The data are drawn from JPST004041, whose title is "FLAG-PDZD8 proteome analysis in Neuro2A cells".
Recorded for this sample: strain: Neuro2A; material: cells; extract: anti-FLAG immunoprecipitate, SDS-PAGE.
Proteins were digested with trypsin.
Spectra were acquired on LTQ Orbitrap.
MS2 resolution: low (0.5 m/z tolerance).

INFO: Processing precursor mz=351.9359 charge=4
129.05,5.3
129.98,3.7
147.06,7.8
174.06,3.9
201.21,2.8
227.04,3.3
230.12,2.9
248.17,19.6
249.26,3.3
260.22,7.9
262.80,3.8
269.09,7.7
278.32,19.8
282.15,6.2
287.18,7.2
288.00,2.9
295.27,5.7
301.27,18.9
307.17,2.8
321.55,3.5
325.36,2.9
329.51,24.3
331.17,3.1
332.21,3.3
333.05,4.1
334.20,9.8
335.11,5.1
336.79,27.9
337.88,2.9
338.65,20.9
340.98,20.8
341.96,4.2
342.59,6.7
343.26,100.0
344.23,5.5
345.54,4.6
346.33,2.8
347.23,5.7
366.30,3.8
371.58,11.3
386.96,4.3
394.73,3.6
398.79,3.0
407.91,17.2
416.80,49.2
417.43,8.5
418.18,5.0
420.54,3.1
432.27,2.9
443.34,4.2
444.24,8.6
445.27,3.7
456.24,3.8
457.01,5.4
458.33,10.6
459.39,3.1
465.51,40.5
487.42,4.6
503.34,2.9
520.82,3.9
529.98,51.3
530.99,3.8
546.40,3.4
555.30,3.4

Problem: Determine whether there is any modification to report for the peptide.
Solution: No, nothing to report.

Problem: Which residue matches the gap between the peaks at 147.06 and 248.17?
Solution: With a residue mass of 101.05, threonine (T) matches the gap of 101.11.

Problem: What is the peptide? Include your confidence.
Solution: KESKEETPEVTK (0.99)

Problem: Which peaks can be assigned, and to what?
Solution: 147.06 -> y1; 248.17 -> y2; 278.32 -> b7 3+ or y5-H2O 2+; 347.23 -> y3; 407.91 -> b7-H2O 2+; 416.80 -> b7 2+; 465.51 -> b8 2+; 529.98 -> b9 2+

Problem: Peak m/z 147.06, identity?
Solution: m/z 147.06 is due to y1, that is, the last residue (K), charge 1+.

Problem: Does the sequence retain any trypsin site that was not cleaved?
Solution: The sequence shows 2: after K1 and K4.